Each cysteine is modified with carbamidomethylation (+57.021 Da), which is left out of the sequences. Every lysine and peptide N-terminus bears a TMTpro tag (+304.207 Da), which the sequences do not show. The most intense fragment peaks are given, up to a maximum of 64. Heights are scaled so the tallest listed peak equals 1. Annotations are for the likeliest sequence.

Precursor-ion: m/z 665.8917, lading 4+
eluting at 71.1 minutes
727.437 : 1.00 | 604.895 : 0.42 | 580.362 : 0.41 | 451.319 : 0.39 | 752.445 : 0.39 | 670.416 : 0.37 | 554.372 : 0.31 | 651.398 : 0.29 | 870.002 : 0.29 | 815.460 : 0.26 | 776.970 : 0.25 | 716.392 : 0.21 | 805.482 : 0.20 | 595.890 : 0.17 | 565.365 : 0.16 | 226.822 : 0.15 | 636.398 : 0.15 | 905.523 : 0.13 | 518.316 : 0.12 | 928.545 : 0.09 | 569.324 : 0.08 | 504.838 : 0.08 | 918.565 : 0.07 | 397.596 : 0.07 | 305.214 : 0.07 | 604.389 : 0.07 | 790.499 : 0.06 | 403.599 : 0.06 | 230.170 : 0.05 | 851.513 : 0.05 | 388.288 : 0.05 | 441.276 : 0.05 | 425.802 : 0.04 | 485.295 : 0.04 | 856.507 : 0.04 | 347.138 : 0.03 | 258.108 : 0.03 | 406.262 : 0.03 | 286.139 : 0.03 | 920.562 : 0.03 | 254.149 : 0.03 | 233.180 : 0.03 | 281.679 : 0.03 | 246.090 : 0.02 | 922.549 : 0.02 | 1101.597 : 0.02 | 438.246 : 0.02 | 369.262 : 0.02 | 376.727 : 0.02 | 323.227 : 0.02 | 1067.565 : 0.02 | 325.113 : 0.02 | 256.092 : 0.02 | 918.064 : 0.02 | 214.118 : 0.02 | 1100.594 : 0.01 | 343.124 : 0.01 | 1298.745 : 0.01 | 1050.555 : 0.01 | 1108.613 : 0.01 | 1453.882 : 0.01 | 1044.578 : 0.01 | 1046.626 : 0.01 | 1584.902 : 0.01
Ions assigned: 451.32 [y1]; 580.36 [y2]; 651.40 [y3]; 752.45 [y4]; 376.73 [y4^2+]; 851.51 [y5]; 922.55 [y6]; 1108.61 [y8]; 369.26 [b1^2+]; 425.80 [b2^2+]; 504.84 [b4^2+]; 554.37 [b5^2+]; 604.90 [b6^2+]; 670.42 [b7^2+]; 727.44 [b8^2+]; 776.97 [b9^2+]; 805.48 [b10^2+]; 870.00 [b11^2+]; 905.52 [b12^2+]; 281.68 [y2-H2O^2+]; 595.89 [b6-H2O^2+]; 214.12 [int. NV]; 246.09 [int. MN]; 258.11 [int. GEA]; 286.14 [int. VGE]; 347.14 [int. TMN]; 305.21 [whole tag]
Match: KIGTVTMNVGEAVTAEK - 0.99
PTMs: only the fixed ones | Chemical formula: C98[13C]21H205N23[15N]6O35S | Monoisotopic mass: 2659.5400 Da | Mass error: -0.9 ppm | Explained intensity: 71% | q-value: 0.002 | Protein: Large ribosomal subunit protein uL1 (rplA, Q6MJ04) | Observed mass: 2659.538 Da | Cleavage: one end was not made by the enzyme

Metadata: Enzyme: trypsin. Instrument used: Orbitrap Fusion Lumos.